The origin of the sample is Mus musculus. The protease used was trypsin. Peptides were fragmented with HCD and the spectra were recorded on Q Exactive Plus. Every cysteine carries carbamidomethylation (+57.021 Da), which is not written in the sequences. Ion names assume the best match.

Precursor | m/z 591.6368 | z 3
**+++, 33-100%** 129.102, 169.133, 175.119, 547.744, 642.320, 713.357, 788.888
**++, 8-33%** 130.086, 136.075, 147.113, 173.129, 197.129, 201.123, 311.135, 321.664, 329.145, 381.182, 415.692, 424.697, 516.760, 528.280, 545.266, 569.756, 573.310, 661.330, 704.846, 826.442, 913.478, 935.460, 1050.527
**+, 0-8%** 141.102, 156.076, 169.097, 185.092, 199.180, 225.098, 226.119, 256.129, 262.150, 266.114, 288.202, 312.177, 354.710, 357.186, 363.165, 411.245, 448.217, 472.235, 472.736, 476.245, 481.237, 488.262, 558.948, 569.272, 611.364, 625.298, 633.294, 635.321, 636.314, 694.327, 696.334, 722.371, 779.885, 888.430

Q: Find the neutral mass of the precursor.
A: By the relation M = (m/z − 1.00728) × 3, M is 1771.889 Da.

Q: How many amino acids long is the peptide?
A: 18 residues.

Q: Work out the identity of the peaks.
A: 175.12 -> y1 +R, 448.22 -> y4 +SGE, 545.27 -> y5 +P, 642.32 -> y6 +P, 321.66 -> y6²⁺, 713.36 -> y7 +A, 357.19 -> y7²⁺, 826.44 -> y8 +L, 913.48 -> y9 +S, 1050.53 -> y10 +H, 661.33 -> y13²⁺ +PSS, 704.85 -> y14²⁺ +S, 788.89 -> y16²⁺ +PA, 197.13 -> b2 +VP, 625.30 -> y6-NH3, 696.33 -> y7-NH3, 516.76 -> y10-H2O²⁺, 779.89 -> y16-H2O²⁺, 169.13 -> a2, 141.10 -> int(PA-CO), 169.10 -> int(PA), 173.13 -> int(SL-CO), 185.09 -> int(SP), 201.12 -> int(SL), 225.10 -> int(SH), 256.13 -> int(PAS)

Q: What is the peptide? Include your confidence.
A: VPPASPSSHSLAPPSGER (99%)

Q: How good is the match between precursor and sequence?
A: The expected m/z is 591.6357, making the error +1.8 ppm.